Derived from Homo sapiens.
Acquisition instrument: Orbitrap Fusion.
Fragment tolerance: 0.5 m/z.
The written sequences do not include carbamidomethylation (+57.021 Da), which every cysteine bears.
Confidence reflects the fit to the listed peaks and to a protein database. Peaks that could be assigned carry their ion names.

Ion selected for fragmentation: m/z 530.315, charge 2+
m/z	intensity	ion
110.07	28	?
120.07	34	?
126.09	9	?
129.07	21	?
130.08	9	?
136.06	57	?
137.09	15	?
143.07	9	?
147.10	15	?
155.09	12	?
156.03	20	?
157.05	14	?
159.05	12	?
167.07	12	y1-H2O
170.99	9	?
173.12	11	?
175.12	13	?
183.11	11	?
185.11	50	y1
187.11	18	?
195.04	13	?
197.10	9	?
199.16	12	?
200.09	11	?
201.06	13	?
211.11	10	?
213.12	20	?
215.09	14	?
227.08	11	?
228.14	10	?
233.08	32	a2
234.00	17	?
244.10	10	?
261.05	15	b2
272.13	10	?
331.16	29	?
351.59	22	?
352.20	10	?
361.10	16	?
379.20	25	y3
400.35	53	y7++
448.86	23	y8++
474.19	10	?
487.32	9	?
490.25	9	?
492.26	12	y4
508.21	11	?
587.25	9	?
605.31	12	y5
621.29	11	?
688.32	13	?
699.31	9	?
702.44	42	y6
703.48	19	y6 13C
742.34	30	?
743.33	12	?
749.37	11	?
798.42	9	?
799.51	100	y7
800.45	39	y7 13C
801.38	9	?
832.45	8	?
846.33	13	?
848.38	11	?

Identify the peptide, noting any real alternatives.
  YPPPLIPPR[Label:13C(6)15N(4)]: 99%